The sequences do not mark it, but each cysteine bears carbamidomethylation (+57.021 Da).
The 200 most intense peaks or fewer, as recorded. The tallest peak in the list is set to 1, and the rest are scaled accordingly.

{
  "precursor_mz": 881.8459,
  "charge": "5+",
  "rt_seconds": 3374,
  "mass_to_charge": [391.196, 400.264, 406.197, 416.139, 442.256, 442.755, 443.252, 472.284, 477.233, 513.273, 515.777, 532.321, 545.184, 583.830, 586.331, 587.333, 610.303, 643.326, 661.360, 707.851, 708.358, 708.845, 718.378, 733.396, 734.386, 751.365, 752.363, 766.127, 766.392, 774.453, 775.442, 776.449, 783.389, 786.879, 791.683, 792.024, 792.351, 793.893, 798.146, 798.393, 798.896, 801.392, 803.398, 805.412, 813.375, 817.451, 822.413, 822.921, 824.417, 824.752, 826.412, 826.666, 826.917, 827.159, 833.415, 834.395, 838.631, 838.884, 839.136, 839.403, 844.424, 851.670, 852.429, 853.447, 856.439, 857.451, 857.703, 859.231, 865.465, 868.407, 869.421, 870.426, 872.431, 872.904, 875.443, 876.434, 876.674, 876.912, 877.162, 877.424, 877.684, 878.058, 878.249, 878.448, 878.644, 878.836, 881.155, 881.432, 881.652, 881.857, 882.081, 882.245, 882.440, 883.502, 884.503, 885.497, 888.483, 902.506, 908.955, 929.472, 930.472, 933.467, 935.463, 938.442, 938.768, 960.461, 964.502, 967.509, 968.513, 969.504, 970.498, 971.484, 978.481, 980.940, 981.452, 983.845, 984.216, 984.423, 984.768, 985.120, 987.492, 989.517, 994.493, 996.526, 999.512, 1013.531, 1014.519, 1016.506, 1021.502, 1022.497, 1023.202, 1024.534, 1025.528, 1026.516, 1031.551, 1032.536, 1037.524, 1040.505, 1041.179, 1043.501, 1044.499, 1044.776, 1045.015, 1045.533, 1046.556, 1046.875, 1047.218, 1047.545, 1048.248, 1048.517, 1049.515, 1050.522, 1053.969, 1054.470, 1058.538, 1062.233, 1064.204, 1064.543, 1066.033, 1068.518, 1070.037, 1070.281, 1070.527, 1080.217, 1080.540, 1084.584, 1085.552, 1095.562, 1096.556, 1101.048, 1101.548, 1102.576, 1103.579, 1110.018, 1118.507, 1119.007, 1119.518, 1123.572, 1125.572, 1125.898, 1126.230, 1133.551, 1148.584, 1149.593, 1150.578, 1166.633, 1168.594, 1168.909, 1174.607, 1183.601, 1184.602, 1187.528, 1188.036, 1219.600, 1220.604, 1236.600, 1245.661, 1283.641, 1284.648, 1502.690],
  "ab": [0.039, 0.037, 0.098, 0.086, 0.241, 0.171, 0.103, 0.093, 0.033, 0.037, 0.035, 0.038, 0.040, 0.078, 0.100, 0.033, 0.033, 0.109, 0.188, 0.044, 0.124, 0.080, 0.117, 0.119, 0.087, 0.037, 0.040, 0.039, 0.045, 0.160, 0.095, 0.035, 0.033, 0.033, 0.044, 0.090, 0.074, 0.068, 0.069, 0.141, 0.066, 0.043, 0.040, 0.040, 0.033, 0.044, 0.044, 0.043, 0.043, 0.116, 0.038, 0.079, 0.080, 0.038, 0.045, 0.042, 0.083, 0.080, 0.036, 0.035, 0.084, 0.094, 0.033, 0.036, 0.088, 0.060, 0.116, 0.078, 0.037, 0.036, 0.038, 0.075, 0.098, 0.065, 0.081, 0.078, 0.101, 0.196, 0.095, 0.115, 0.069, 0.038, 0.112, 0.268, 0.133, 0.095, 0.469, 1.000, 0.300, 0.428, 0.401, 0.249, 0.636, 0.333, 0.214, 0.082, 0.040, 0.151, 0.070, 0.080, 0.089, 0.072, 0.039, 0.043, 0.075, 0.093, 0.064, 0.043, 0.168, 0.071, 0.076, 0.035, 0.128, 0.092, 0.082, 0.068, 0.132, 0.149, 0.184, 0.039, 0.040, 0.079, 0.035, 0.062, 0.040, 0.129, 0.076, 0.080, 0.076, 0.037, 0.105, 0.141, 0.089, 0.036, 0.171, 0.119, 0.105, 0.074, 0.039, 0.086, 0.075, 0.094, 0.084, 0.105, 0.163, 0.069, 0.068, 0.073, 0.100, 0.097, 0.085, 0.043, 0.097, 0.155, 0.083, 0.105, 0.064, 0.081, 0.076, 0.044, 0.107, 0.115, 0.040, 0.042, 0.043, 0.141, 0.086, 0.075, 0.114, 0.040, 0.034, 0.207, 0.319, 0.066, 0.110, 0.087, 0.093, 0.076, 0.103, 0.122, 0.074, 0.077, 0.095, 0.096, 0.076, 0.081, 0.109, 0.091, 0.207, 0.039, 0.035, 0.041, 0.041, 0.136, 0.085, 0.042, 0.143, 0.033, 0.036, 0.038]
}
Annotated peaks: 532.321 -> y4, 661.360 -> y5 +E, 774.453 -> y6 +L, 902.506 -> y7 +Q, 1031.551 -> y8 +E, 1102.576 -> y9 +A, 930.472 -> y16^2, 1013.531 -> y25^3, 1080.217 -> y27^3 +EA, 472.284 -> b4, 801.392 -> b7 +EEA, 515.777 -> b9^2 +KT, 933.467 -> b16^2, 718.378 -> b18^3 +MR, 878.448 -> b22^3, 1064.204 -> b27^3, 1125.572 -> b29^3 +LA, 1168.594 -> b30^3 +E, 1014.519 -> y8-NH3, 1084.584 -> y9-H2O, 1085.552 -> y9-NH3, 783.389 -> b7-H2O, 1149.593 -> b10-H2O, 1150.578 -> b10-NH3, 1068.518 -> b18-NH3^2, 878.249 -> p-H2O^5, 881.857 -> p^5, 1064.543 -> b27^3 13C, 1125.898 -> b29^3 13C, 1126.230 -> b29^3 13C2
Possible peptides:
1. KTLEEEAKTHEAQIQEMRQKHSQ(+0.98)AVEELAEQLEQTKR (prob. 40%)
2. KTLEEEAKTHEAQIQEMRQKHSQAVEELAEQLEQTKR at M+1 (prob. 20%)
3. KTLEEEAKTHEAQIQEMRQ(+0.98)KHSQAVEELAEQLEQTKR (prob. 15%)
4. KTLEEEAKTHEAQIQ(+0.98)EMRQKHSQAVEELAEQLEQTKR (prob. 5%)
Measured neutral mass: 4404.193 Da

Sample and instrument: The sample comes from Homo sapiens. Sample conditions: clinical group: rheumatoid arthritis; material: CD14+ monocytes; method: LC-MS/MS Q Exactive. The proteins underwent trypsin digestion. Fragmented by HCD.